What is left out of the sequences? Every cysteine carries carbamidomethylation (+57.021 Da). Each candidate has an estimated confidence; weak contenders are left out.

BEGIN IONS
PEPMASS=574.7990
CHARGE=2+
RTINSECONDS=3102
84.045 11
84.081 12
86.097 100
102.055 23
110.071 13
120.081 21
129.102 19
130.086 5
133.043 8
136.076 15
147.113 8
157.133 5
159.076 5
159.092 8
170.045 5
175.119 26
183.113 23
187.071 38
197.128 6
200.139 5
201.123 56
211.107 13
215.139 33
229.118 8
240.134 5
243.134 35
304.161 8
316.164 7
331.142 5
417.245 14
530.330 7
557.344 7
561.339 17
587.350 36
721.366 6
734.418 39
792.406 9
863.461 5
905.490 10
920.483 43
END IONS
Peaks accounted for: 175.119 (y1) | 304.161 (y2) | 417.245 (y3) | 530.330 (y4) | 587.350 (y5) | 734.418 (y6) | 863.461 (y7) | 920.483 (y8) | 229.118 (b2) | 211.107 (b2-H2O) | 102.055 (a1) | 201.123 (a2) | 159.076 (internal GE-CO) | 187.071 (internal GE) | 215.139 (internal IE-CO) | 243.134 (internal IE) | 84.045 (imm E-H2O) | 86.097 (imm L/I) | 120.081 (imm F)
Call: EVGEFGLIER - confident
Modified residues: none
Elemental formula: C51H81N13O17
Calculated mass: 1147.5873 Da
Backbone bonds with an ion: 8 of 9
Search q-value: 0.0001
Order taken from the database: E1-V2

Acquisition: In terms of species, the sample is from Moorella thermoacetica ATCC 39073. The study asks how sporulation temperature affects the structure and protein composition of Moorella thermoacetica spores. Spores were produced at the optimal (55 °C) or low-limit (45 °C) temperature, and total spore protein extracts were compared by label-free shotgun proteomics on three biological replicates per temperature. Proteins were digested with trypsin. Instrument = Exactive Plus; fragmentation = HCD.